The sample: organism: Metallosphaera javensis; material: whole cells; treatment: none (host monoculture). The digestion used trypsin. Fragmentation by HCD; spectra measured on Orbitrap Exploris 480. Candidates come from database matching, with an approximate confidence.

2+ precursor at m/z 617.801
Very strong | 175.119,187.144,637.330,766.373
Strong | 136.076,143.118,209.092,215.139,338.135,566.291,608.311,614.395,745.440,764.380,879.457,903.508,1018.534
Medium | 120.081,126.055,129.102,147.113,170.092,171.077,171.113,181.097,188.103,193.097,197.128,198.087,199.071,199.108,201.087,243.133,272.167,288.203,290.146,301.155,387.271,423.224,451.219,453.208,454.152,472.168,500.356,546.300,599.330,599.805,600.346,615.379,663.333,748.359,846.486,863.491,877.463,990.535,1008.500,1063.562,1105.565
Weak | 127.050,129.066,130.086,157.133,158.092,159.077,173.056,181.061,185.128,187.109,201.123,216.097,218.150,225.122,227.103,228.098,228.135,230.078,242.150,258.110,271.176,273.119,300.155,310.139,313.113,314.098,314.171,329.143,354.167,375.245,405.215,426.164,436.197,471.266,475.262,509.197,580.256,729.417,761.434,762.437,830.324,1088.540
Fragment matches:
| m/z | ion |
|---|---|
| 136.076 | Y immonium |
| 158.092 | y1-NH3 |
| 175.119 | y1 |
| 199.108 | a2 |
| 209.092 | b2-H2O |
| 227.103 | b2 |
| 273.119 | y2-NH3 |
| 290.146 | y2 |
| 314.171 | LEA internal |
| 338.135 | b3-H2O |
| 451.219 | b4-H2O |
| 453.208 | y3 |
| 566.291 | y4 |
| 580.256 | b5-H2O |
| 637.330 | y5 |
| 748.359 | y6-H2O |
| 764.380 | b7-H2O |
| 766.373 | y6 |
| 879.457 | y7 |
| 1008.500 | y8 |
First choice: EPELEALYDR
Estimated confidence: 0.99
Formula: C54H83N13O20; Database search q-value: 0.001; Measured neutral mass: 1233.587 Da; Order not shown by the fragments: E1-P2